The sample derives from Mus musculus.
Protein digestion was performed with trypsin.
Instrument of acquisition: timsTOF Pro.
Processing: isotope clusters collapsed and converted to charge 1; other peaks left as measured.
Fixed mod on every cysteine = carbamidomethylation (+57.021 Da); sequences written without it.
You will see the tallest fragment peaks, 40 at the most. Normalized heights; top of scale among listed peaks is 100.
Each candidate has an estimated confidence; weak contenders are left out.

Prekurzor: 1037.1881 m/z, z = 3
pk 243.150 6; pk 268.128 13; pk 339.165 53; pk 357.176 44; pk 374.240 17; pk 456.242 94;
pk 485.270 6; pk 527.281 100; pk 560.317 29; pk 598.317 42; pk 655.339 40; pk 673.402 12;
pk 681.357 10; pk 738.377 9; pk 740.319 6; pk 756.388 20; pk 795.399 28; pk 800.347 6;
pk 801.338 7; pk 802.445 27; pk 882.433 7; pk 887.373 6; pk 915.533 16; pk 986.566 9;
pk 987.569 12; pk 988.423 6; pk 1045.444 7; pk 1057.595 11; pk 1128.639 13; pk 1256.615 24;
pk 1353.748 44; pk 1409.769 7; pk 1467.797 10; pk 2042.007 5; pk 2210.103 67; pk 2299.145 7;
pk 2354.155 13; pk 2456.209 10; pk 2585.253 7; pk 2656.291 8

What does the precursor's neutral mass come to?
3108.542 Da, where the mass equals 3 times (m/z − 1.00728).

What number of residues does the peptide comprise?
Peptide length = 34 residues.

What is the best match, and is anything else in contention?
[Acetyl]-AATAVAAGTGSPAGTESAEGGPGAAAALELWLNK
Probability correct: 0.99
Alternatives: none in contention

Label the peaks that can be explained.
  268.128 b3-18
  339.165 b4-18
  357.176 b4
  374.240 y3
  456.242 b5
  485.270 y8-17^2
  527.281 b6
  560.317 y4
  598.317 b7
  655.339 b8
  673.402 y5
  738.377 b9-18
  756.388 b9
  795.399 b10-18
  802.445 y6
  882.433 b11-18
  915.533 y7
  986.566 y8
  1057.595 y9
  1128.639 y10
  1256.615 y27^2
  1353.748 y13
  1467.797 y15
  2042.007 y21
  2210.103 y23
  2354.155 y25